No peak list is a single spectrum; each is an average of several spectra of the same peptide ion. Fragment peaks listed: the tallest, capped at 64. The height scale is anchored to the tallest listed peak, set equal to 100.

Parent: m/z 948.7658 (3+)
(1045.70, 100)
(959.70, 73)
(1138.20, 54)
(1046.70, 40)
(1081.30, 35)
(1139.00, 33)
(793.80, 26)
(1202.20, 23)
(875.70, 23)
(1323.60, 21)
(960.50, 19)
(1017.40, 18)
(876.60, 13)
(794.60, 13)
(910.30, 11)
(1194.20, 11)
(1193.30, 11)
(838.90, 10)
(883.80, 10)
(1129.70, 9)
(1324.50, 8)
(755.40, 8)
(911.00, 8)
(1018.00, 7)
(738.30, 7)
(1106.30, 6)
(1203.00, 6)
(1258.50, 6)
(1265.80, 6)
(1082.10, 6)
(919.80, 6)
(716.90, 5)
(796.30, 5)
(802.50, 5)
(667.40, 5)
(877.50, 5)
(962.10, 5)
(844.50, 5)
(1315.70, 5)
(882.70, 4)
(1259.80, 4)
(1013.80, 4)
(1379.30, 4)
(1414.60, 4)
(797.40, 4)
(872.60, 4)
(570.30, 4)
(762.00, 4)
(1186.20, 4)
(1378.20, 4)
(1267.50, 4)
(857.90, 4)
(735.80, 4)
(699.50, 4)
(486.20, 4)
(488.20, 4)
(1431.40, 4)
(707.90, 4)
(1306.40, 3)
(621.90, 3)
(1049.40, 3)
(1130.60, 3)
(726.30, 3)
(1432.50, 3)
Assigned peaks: y6 at 726.30; y14++ at 793.80; y15++ at 875.70; y16++ at 911.00; y17++ at 959.70; y18++ at 1017.40; y19++ at 1045.70; y20++ at 1081.30; y21++ at 1138.20; y22++ at 1202.20; y24++ at 1323.60; b5 at 570.30; b7 at 755.40; b12 at 1258.50; b13 at 1414.60; b13++ at 707.90; y22-H2O++ at 1193.30; b7-NH3 at 738.30
Candidate: VVDQQNAGDPAYRPM(ox)AGNFANSC(cam)AFK
P(correct): 0.99
Modified residues: oxidation on M15 and carbamidomethylation on C23; Formula: C121H182N36O40S2; Share of listed intensity explained: 56%; Bond coverage: 12 of 25; Species: Escherichia coli

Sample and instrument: Source organism: Escherichia coli. How were the ions fragmented? By CID. Low-resolution MS/MS; allow 0.5 m/z on fragment masses.